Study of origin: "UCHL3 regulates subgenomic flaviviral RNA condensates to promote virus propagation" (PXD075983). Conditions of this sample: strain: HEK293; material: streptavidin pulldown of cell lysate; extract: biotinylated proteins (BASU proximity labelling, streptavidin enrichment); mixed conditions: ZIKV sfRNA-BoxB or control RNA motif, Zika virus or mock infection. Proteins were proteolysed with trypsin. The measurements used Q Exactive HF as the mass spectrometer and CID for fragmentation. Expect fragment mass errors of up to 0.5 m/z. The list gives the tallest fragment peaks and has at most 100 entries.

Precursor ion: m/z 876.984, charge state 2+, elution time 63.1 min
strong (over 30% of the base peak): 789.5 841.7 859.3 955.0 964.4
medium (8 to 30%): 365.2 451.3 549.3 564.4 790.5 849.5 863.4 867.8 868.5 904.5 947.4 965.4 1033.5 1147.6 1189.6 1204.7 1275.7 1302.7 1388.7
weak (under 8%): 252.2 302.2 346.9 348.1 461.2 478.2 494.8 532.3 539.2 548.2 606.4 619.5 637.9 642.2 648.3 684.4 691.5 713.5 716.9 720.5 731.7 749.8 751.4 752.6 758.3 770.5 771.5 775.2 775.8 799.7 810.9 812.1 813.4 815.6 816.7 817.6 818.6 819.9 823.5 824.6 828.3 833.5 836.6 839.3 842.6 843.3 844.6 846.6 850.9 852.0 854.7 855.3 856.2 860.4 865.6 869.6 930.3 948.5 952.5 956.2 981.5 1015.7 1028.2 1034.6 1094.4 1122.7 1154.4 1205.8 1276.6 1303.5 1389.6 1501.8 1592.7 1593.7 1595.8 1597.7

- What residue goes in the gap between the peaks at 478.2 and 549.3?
  Peak-to-peak difference 71.1; matches alanine (A), residue mass 71.0.

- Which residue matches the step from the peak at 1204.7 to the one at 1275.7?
  For a gap of 71.0, the match is alanine (A), with residue mass 71.0.

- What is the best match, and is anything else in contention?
  NHILAGNEDPQLK[+304.2071]
How sure: 0.99
Close rivals: none in contention

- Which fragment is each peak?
  252.2 b2 | 348.1 b3-17 | 365.2 b3 | 451.3 y1 | 461.2 b4-17 | 478.2 b4 | 532.3 b5-17 | 549.3 b5 | 564.4 y2 | 606.4 b6 | 720.5 b7 | 751.4 y11^2+ | 771.5 y4-18 | 789.5 y4 | 790.5 y4 13C | 819.9 y12^2+ | 849.5 b8 | 867.8 parent-18^2+ | 904.5 y5 | 947.4 b9-17 | 948.5 b9-17 13C | 964.4 b9 | 965.4 b9 13C | 1033.5 y6 or a10 | 1147.6 y7 | 1189.6 b11 | 1204.7 y8 | 1205.8 y8 13C | 1275.7 y9 | 1276.6 y9 13C | 1302.7 b12 | 1303.5 b12 13C | 1388.7 y10 | 1389.6 y10 13C | 1501.8 y11

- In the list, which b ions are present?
  b2, b3, b4, b5, b6, b7, b8, b9, b11 and b12.